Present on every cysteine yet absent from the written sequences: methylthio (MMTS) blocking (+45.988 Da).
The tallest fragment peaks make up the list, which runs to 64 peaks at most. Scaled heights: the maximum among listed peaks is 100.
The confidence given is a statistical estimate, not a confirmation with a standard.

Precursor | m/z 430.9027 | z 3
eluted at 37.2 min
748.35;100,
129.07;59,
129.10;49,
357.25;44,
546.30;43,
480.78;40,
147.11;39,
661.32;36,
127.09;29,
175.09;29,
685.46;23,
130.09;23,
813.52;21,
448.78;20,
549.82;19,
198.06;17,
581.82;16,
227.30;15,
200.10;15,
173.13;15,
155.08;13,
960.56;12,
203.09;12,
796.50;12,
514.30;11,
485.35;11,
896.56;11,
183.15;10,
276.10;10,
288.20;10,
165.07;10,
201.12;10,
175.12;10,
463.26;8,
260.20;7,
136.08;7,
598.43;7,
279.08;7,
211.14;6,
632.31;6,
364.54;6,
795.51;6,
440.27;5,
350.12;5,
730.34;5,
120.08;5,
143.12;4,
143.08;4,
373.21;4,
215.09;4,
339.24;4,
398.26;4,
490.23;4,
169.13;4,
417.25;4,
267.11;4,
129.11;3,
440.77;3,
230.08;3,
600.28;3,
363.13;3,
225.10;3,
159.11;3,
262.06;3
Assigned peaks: y1 = 147.11; y2 = 260.20; y3 = 357.25; y4 = 485.35; y5 = 598.43; y6 = 685.46; y7 = 813.52; y8 = 960.56; y8++ = 480.78; y9++ = 546.30; y9+++ = 364.54; y10++ = 581.82; b2 = 129.07; b3 = 200.10; y1-H2O = 129.10; y1-NH3 = 130.09; y3-H2O = 339.24; y7-H2O = 795.51; y7-NH3 = 796.50; y7-H2O++ = 398.26; y8-CH4SO = 896.56; y8-CH4SO++ = 448.78; y9-CH4SO++ = 514.30; y10-CH4SO++ = 549.82; AA internal = 143.08; SL-CO internal = 173.13; AM-CO internal = 175.09; PI-CO internal = 183.15; SL internal = 201.12; AM internal = 203.09; PI internal = 211.14; M(+15.99)Q internal = 276.10; MM(+15.99) internal = 279.08; AMM(+15.99) internal = 350.12; M(+15.99)QS internal = 363.13
First choice: GAAMM(+15.99)QSLKPIK
Estimated confidence: 99%
Modifications: oxidation on M5; Backbone bonds with an ion: 10 of 11

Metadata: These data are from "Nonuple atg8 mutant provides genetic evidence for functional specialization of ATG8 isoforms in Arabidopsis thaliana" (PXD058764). The biological source of the sample is Arabidopsis thaliana. The sample: strain: Col-0; material: seedlings, 7-day-old; extract: streptavidin pull-down of biotinylated proteins, on-bead trypsin digest. The proteins underwent trypsin digestion. Mass spectrometer: Orbitrap Exploris 480. Fragmentation method: HCD.